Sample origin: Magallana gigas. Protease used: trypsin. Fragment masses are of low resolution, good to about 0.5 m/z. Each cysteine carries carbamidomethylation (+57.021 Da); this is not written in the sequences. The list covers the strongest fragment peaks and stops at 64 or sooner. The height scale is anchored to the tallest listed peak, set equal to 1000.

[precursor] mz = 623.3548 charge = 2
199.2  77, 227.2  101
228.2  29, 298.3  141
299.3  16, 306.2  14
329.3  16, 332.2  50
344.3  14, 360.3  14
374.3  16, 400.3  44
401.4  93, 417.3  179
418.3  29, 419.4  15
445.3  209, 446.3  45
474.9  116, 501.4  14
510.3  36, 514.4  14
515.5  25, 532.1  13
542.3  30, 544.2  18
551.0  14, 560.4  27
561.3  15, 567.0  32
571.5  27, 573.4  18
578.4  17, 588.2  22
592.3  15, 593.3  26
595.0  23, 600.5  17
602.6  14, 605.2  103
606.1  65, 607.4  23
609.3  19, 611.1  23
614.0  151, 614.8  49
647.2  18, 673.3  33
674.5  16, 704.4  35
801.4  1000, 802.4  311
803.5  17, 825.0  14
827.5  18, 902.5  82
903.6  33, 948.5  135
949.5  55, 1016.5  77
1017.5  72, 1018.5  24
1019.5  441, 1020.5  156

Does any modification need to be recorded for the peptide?
Modifications to report: none.

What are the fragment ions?
199.2  a2
227.2  b2
298.3  b3
401.4  y7(2+)
417.3  a4
445.3  b4
446.3  b4 13C
474.9  y8(2+)
510.3  y9(2+)
542.3  b5
567.0  y10(2+)
704.4  y6
801.4  y7
802.4  y7 13C
827.5  b8
948.5  y8
949.5  y8 13C
1019.5  y9
1020.5  y9 13C

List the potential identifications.
LIAFPGDILMR, probability 0.99

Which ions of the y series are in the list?
y6, y7, y8, y9 and y10.

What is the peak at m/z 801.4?
m/z 801.4, ion y7, the last 7 residues (PGDILMR), charge 1+.

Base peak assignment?
The annotation at m/z 801.4 is y7, which stands for the last 7 residues (PGDILMR), charge 1+.